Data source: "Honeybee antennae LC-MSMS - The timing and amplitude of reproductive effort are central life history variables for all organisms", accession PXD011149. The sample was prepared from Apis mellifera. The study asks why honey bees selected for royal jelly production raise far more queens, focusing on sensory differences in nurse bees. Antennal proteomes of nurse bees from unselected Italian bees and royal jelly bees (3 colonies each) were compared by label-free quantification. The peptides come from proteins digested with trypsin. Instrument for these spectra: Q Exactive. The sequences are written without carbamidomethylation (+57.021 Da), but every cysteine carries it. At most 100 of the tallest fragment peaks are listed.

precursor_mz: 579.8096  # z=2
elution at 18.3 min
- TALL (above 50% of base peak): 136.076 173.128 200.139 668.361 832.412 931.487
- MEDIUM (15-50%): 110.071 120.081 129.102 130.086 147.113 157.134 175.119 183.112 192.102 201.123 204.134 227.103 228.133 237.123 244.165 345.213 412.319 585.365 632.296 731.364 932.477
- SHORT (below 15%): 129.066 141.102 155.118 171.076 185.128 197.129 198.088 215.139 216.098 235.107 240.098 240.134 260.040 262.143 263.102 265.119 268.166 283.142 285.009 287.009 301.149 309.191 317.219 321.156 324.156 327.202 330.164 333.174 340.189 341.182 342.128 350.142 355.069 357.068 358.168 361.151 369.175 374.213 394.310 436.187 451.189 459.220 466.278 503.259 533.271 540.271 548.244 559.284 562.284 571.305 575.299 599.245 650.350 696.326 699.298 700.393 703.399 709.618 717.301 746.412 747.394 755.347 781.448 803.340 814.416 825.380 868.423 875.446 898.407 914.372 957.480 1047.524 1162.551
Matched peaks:
175.119  y1
200.139  a2
228.133  b2
309.191  b3-18
327.202  b3
330.164  internal-TVE
374.213  y3
503.259  y4
632.296  y5
731.364  y6
832.412  y7
931.487  y8
Possible peptides: {"NIVTVEEAQR": "secure, 99%"}
Molecular formula: C48H83N15O18 | Calculated mass: 1157.6041 Da | Explained intensity: 28% | Cleavages seen: 7 of 9 | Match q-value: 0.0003 | Protein: Transmembrane GTPase Marf isoform X1 (410263, A0A7M7IUB9) | Residues: 66-75 | Order not shown by the fragments: N1-I2, A8-Q9